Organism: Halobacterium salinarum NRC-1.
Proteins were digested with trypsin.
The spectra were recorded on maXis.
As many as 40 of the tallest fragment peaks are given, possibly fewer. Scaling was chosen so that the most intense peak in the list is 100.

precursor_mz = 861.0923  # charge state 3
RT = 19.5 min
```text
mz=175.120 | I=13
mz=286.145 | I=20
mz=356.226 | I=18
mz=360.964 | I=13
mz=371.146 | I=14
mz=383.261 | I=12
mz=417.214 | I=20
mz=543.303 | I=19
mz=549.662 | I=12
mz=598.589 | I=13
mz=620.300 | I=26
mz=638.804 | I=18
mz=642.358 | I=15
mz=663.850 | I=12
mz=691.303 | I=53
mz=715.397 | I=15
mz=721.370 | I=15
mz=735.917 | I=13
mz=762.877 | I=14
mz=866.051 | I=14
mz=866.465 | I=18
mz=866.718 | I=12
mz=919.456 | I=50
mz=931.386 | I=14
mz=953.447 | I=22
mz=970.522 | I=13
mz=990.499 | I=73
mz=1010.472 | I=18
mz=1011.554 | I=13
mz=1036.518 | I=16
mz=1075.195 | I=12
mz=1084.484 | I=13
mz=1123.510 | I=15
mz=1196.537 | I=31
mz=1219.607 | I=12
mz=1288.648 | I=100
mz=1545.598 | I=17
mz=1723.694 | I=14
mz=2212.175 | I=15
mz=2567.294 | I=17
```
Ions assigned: 1288.648 = b12, 990.499 = b9, 919.456 = b8, 620.300 = y6, 638.804 = y13-NH3++, 1123.510 = y11, 642.358 = b6, 721.370 = b14-NH3++, 175.120 = y1
Proposed sequence: RVDTAVYNAINAVANGNFAGGETTR (very likely)
Monoisotopic mass: 2580.2681 Da; Mass error: -5.0 ppm; Matched intensity: 39%; Protein: ABC-type transport system periplasmicsubstrate-binding protein (Probable substrate sugar) (tsgA, Q9HR20); Residues: 279-303; Observed mass: 2580.255 Da